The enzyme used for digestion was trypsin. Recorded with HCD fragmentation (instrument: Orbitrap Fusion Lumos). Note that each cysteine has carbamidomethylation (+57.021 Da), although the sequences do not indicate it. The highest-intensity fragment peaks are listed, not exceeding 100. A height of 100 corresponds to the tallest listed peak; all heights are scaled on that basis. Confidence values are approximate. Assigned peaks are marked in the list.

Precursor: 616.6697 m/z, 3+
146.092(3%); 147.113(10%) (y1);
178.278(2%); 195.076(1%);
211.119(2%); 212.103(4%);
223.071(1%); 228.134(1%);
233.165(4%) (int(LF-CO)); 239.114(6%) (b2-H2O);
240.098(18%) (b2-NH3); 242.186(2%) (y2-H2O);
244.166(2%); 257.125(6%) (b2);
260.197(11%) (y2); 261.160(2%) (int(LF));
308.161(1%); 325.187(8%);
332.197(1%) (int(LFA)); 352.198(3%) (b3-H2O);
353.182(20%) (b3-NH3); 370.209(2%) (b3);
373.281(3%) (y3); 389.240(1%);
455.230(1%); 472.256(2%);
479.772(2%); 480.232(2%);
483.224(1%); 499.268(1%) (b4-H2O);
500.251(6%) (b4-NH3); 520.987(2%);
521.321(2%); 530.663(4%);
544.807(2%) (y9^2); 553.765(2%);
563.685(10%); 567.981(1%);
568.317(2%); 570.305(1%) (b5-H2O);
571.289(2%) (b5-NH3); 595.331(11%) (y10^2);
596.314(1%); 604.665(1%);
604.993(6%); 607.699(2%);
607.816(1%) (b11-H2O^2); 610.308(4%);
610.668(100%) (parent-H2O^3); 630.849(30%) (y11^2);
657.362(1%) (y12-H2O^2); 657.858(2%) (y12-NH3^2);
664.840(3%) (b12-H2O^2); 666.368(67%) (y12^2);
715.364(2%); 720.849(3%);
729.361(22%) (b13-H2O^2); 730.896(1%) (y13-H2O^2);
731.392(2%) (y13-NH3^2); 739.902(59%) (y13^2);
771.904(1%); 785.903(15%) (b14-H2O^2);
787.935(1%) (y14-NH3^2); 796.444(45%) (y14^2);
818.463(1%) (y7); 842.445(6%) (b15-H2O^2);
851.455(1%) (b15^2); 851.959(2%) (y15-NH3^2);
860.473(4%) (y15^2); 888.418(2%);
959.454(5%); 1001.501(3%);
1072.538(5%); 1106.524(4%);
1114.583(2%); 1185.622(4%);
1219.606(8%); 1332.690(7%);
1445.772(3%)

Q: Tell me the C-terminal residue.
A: Lysine, written K.

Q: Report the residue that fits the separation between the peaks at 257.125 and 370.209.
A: That is a gap of 113.084, so it matches leucine or isoleucine (L/I) (residue mass 113.084).

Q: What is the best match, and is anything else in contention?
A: QQLFAATNRTTNEIIK
Confidence in the match: very high